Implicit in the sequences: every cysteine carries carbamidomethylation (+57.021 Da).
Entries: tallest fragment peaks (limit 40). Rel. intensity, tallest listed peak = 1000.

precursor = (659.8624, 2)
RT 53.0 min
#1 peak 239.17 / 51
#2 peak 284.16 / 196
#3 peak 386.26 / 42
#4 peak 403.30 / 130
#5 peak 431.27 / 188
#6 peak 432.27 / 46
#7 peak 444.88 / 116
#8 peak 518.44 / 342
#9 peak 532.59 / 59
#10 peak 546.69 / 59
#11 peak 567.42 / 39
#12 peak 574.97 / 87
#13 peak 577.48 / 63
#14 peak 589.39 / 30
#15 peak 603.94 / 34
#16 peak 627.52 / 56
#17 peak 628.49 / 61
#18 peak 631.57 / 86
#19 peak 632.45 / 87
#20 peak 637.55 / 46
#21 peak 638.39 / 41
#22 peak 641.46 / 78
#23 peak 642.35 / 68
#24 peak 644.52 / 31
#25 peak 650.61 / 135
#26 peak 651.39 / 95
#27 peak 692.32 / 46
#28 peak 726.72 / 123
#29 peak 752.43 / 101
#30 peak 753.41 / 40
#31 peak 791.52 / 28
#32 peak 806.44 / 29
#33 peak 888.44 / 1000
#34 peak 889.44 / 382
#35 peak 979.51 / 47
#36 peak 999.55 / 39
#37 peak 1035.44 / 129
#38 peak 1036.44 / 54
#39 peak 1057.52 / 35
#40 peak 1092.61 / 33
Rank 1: GLLFPVDTRGPF (near certain, 99%)
PTMs: none
Chemical formula: C63H95N15O16
Theoretical neutral mass: 1317.7081 Da
Mass error: +1.6 ppm
Matched intensity: 70%
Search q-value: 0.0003
Precursor neutral mass: 1317.710 Da
Peptide ends: one end was not made by the enzyme
Peak assignments: 284.16 = b3, 403.30 = a4, 431.27 = b4, 432.27 = b4+i, 444.88 = y8(2+), 518.44 = y9(2+), 574.97 = y10(2+), 627.52 = b6, 631.57 = y11(2+), 650.61 = parent-18(2+), 692.32 = y6, 791.52 = y7, 888.44 = y8, 889.44 = y8+i, 999.55 = b9, 1035.44 = y9, 1036.44 = y9+i

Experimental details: Experimental condition: run type: standard; material: synthetic tryptic peptide pool. Spectra were recorded on Orbitrap Fusion ETD using CID fragmentation. Fragment m/z values are accurate only to about 0.5. The sample consists of synthetic peptides.